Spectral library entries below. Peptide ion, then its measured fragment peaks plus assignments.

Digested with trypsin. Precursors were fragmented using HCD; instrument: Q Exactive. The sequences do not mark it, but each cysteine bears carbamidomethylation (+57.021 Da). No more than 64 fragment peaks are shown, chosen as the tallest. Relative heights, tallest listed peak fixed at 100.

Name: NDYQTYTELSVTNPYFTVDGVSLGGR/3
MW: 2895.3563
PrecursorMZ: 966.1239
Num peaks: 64
120.081 15 imm. F
136.075 57 imm. Y
159.113 9 internal SV-28
173.128 8 internal LS-28
175.119 18 y1
183.113 13 internal LS-18
187.107 9 internal SV
200.139 9
201.122 7 internal LS
202.082 10 a2
212.102 11 internal NP
216.098 10 internal TN
228.134 10 internal LGG
230.077 44 b2
230.113 9 internal QT
233.128 41 internal PY-28
238.141 11
261.123 34 internal PY
270.144 11
286.140 7
289.161 19 y3
292.128 16 internal YQ
343.160 10
375.166 10 internal NPY
393.137 41 b3
402.244 12 y4
408.190 14 internal PYF
413.203 8
477.201 7
489.278 50 y5
491.228 15
521.200 13 b4
559.307 26
604.232 12 b5-18
622.245 17 b5
630.343 8
645.369 100 y7
662.288 9
684.353 16 y13^2
750.266 6
760.392 90 y8
767.298 12 b6-18
768.292 8
785.316 20 b6
859.462 46 y9
913.535 7
914.360 11
951.461 10
960.510 77 y10
997.389 10 b8-18
998.359 7
1013.438 11
1015.401 13 b8
1064.557 7
1065.555 8
1107.577 69 y11
1128.490 8 b9
1197.502 8 b10-18
1227.529 8
1270.642 18 y12
1349.680 7 y13-18
1367.693 72 y13
1481.734 11 y14
1582.764 11
Confidence in the match: almost certain, 99%

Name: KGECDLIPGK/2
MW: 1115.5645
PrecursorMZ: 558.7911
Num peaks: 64
110.071 3
112.086 4
129.102 29 y1-18
130.086 11 y1-17
136.075 14
140.070 3
147.113 22 y1
155.081 6 internal PG
158.093 6
169.096 5 b2-17
173.091 4
173.129 7
175.119 26
185.128 5
186.123 8 b2
197.127 3
200.102 8
201.123 3
204.134 29 y2
207.954 4
213.085 4
214.154 4
235.107 5
244.092 5
262.138 4
271.138 12
271.175 7
276.063 3 internal CD
276.166 6
283.177 7 y3-18
298.139 4 b3-17
301.186 100 y3
306.143 6
315.165 3 b3
323.134 7
329.185 3
341.143 7
341.181 3
342.213 10
384.221 5
389.144 4
413.163 3
414.266 4 y4
420.203 3
440.733 4
534.250 8
541.306 4
547.214 3
572.214 3 b5-18
575.212 7
590.222 12 b5
647.337 10
658.279 3
675.306 4
685.288 4 b6-18
686.280 4 b6-17
703.306 19 b6
760.413 5
771.369 3
788.395 14 a7
798.375 3 b7-18
816.389 27 b7
841.447 5
988.460 4
Confidence in the match: almost certain, 99%

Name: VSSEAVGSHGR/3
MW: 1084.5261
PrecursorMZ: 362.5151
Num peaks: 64
110.071 5 imm. H
111.092 2
112.087 3 imm. R-17
114.092 4
120.081 4
126.055 5
129.066 4
136.076 2
141.102 3
143.118 12 internal AV-28
144.064 2
147.076 10 internal SS-28
154.049 3
157.060 9 internal SS-18
158.093 5 y1-17
159.112 29 a2
171.076 5
171.112 4 internal AV
173.092 3 internal EA-28
175.071 14 internal SS
175.118 25 y1
183.076 3 internal EA-18
185.103 5 y3^2
187.071 2
187.108 11 b2
189.086 19 internal SE-28
199.071 5 internal SE-18
201.087 10 internal EA
208.762 3
217.081 32 internal SE
228.619 2 y4^2
232.140 12 y2
240.097 3
246.099 2
257.129 11 y5^2
258.107 2
268.092 4
270.108 3 internal SEA-18
282.117 3 internal GSH
283.158 3
286.103 18 internal SSE-18
288.118 20 internal SEA
304.114 10 internal SSE
306.663 9 y6^2
339.131 3
342.185 4 y7^2
345.157 3
352.171 2 y3-17
357.139 8
369.200 10 y3
375.150 10 internal SSEA
397.698 9 y8-18^2
438.203 2
456.229 14 y4
495.242 5 y5-18
496.224 6 y5-17
497.285 3
513.252 100 y5
595.294 4 y6-17
612.319 40 y6
665.350 2 y7-18
683.357 44 y7
794.370 3
812.401 9 y8
Confidence in the match: almost certain, 99%

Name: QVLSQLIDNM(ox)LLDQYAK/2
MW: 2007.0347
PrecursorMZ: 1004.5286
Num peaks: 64
110.071 8
120.080 9
129.102 15 y1-18
130.086 12 y1-17
136.076 11 imm. Y
147.113 19 y1
155.117 8
169.133 8
182.129 21
183.112 50
197.128 8
198.086 10 internal SQ-18
200.139 100 a2
201.123 9 y2-17
210.123 25 b2-18
211.107 10 b2-17
216.097 32 internal SQ
218.150 27 y2
228.134 85 b2
242.148 12 internal QL
296.196 8
311.170 16 internal LSQ-18
323.207 22 b3-18
324.190 39 b3-17
329.181 35 internal LSQ
341.218 37 b3
381.213 29 y3
393.211 11
410.238 17 b4-18
411.224 17 b4-17
428.249 15 b4
442.267 17 internal LSQL
446.253 11
490.193 9 internal IDNM(ox)
491.262 8 y4-18
492.243 19 y4-17
509.271 36 y4
521.269 19
538.295 18 b5-18
539.283 27 b5-17
556.306 11 b5
559.338 13
603.266 9
624.295 43 y5
651.381 13 b6-18
652.367 37 b6-17
669.393 13 b6
672.414 8
737.377 26 y6
850.463 21 y7
879.492 8 b8-18
933.508 8 y8-64
963.521 10
995.519 8 parent-18^2
997.502 9 y8
1047.542 15 y9-64
1111.541 18 y9
1162.573 32 y10-64
1226.568 39 y10
1275.660 27 y11-64
1339.655 30 y11
1388.737 15 y12-64
1452.740 16 y12
1603.830 12 y14-64
Confidence in the match: almost certain, 99%

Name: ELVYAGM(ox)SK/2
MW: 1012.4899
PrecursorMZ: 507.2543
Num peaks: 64
110.072 5
120.081 4
129.066 6 internal AG
129.102 8 y1-18
130.086 4 y1-17
136.063 4
136.076 76 imm. Y
141.066 6
143.118 13
147.112 8 y1
175.119 14
185.148 3
185.165 45 internal LV-28
187.108 5
197.128 24
205.063 3 internal GM(ox)
207.113 7 internal YA-28
213.160 14 internal LV
215.139 100 a2
221.961 3
225.123 15 b2-18
234.143 16 y2
235.108 5 internal YA
235.144 21 internal VY-28
243.133 57 b2
263.138 5 internal VY
276.102 5 internal AGM(ox)
292.128 6 internal YAG
296.196 6
301.060 3
304.160 8
317.181 5 y3-64
324.191 10 b3-18
342.199 3 b3
368.156 4
374.203 19 y4-64
381.180 5 y3
381.799 4
402.982 3
417.243 7
420.991 8
438.201 37 y4
445.241 29 y5-64
489.811 4
491.226 3 y5-18
509.238 55 y5
517.260 4
528.271 4
545.306 9
581.263 8
582.259 4
608.303 51 y6-64
654.287 4 y6-18
656.336 5
672.300 53 y6
673.350 14
680.329 5
707.370 23 y7-64
767.378 3
771.372 15 y7
779.388 4
784.386 6
802.405 52
915.490 14
Confidence in the match: almost certain, 99%